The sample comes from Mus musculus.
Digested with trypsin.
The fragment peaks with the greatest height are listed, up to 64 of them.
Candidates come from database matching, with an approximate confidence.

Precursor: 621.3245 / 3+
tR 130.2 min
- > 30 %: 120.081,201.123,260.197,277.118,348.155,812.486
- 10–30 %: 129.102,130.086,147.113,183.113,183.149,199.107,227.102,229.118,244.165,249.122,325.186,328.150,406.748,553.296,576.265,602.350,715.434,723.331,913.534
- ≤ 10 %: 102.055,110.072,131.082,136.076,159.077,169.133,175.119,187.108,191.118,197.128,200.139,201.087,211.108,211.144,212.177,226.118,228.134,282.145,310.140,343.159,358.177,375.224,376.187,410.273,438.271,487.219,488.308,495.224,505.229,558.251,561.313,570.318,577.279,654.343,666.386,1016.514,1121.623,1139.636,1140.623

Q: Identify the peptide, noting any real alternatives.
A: EVFEAFPETPINIDIK
Chance of being right: 0.99

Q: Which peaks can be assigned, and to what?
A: 102.055 = a1, 120.081 = F immonium, 129.102 = y1-18, 130.086 = y1-17, 147.113 = y1, 183.149 = internal-PI-28, 199.107 = internal-TP, 200.139 = internal-IN-28, 201.087 = internal-EA, 201.123 = a2, 211.108 = b2-18, 211.144 = internal-PI, 227.102 = internal-PE, 228.134 = internal-IN, 229.118 = b2, 249.122 = internal-FE-28, 260.197 = y2, 277.118 = internal-FE, 310.140 = internal-PET-18, 325.186 = internal-PIN, 328.150 = internal-PET, 343.159 = internal-NID, 348.155 = internal-FEA, 358.177 = b3-18, 375.224 = y3, 376.187 = b3, 406.748 = y7^2+, 438.271 = internal-PINI, 487.219 = b4-18, 488.308 = y4, 495.224 = internal-FEAF, 505.229 = b4, 553.296 = internal-PINID, 558.251 = b5-18, 561.313 = y10-18^2+, 570.318 = y10^2+, 576.265 = b5, 602.350 = y5, 666.386 = internal-PINIDI, 715.434 = y6, 723.331 = b6, 812.486 = y7, 913.534 = y8, 1121.623 = y10-18, 1139.636 = y10

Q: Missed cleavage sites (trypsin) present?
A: No, none.

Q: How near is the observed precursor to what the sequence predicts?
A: Referenced to the computed m/z of 621.3243, the error is +0.4 ppm.

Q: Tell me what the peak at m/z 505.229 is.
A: m/z 505.229: b4, the first 4 residues (EVFE), charge 1+.